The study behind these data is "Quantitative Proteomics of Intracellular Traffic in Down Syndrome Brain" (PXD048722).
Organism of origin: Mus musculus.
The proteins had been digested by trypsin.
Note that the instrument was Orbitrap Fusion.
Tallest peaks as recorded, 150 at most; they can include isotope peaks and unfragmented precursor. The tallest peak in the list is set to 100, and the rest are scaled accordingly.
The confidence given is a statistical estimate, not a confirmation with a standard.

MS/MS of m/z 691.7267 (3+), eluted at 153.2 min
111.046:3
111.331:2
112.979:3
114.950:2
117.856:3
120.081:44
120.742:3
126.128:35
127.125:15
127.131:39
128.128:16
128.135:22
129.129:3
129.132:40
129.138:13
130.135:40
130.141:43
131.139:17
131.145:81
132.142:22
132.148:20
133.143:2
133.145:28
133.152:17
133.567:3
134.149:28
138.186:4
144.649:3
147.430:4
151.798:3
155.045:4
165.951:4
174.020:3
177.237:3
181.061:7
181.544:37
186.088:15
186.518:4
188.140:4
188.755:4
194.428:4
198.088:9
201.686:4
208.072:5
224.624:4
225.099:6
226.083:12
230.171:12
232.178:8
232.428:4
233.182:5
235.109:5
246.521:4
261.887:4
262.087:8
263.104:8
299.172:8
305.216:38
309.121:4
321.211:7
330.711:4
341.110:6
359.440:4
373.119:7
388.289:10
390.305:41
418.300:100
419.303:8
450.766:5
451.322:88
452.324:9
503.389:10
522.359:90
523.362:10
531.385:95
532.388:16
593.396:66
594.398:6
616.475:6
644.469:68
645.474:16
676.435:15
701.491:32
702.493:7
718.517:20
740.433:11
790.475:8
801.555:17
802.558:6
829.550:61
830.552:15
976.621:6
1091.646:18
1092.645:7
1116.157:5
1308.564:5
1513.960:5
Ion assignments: y_1 (451.322) | y_2 (522.359) | y_3 (593.396) | y_4 (740.433) | b_1 (418.300) | b_2 (531.385) | b_3 (644.469) | b_4 (701.491) | b_5 (829.550) | b_6 (976.621) | b_7 (1091.646) | y_4-64 (676.435) | y_5-64 (790.475) | a_1 (390.305) | a_2 (503.389) | a_3 (616.475) | a_5 (801.555) | internal-GQ (186.088) | internal-FD-28 (235.109) | internal-NM[+15.9949] (262.087) | internal-FD (263.104) | internal-LGQ (299.172) | immonium F (120.081) | whole tag (305.216) | tag reporter (126.128) | tag reporter (127.125) | tag reporter (127.131) | tag reporter (128.128) | tag reporter (128.135) | tag reporter (129.129) | tag reporter (129.132) | tag reporter (129.138) | tag reporter (130.135) | tag reporter (130.141) | tag reporter (131.139) | tag reporter (131.145) | tag reporter (132.142) | tag reporter (132.148) | tag reporter (133.143) | tag reporter (133.145) | tag reporter (133.152) | tag reporter (134.149) | b_1+i (419.303) | y_1+i (452.324) | y_2+i (523.362) | b_2+i (532.388) | y_3+i (594.398) | b_3+i (645.474) | b_4+i (702.493) | a_5+i (802.558) | b_5+i (830.552) | b_7+i (1092.645)
Best hit: [+304.2071]-IILGQFDQNM[+15.9949]AAK[+304.2071] - 99%
Elemental formula: C80[13C]14H155N19[15N]4O26S; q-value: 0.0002; Source protein: Gamma-aminobutyric acid type B receptor subunit 2 (Gabbr2, Q80T41); Species: Mus musculus; Precursor neutral mass: 2072.158 Da; Order not fixed by the main ion series: Q8-N9